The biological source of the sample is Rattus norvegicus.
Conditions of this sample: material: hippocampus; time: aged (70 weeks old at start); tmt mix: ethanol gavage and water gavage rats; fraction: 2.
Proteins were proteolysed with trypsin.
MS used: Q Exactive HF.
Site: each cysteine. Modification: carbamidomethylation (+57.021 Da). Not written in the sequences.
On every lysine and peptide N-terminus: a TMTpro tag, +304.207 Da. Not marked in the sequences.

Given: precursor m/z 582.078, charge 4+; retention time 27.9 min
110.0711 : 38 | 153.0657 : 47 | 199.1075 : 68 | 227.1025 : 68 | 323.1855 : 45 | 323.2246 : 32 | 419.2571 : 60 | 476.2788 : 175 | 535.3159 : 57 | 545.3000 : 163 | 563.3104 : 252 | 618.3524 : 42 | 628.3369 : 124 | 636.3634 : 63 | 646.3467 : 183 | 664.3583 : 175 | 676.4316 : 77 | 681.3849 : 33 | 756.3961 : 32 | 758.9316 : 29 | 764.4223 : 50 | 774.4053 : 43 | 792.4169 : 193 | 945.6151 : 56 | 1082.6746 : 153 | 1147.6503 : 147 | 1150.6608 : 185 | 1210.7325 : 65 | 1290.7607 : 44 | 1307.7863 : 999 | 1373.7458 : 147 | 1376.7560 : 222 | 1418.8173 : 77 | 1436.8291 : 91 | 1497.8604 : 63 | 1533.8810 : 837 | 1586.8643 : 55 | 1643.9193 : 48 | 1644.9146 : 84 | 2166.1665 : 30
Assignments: 676.4316 y_3; 945.6151 y_5; 1082.6746 y_6; 1210.7325 y_7; 1307.7863 y_8; 1436.8291 y_9; 1533.8810 y_10; 419.2571 b_2; 476.2788 b_3; 563.3104 b_4; 664.3583 b_5; 792.4169 b_6; 1290.7607 y_8-NH3; 1418.8173 y_9-H2O; 758.9316 y_10-NH3 2+; 1643.9193 y_11-H2O; 1644.9146 y_11-NH3; 545.3000 b_4-H2O; 646.3467 b_5-H2O; 774.4053 b_6-H2O; 535.3159 a_4; 636.3634 a_5; 764.4223 a_6; 199.1075 int. PE-CO; 227.1025 int. PE; 110.0711 immonium H
Candidates, best first:
#1 GGGSTQPEPQHLRPQK (confidence 0.99)
Formula: C88[13C]14H167N27[15N]4O30; Calculated monoisotopic mass: 2324.2846 Da; Intensity explained: 78%; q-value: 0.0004; Neutral mass: 2324.283 Da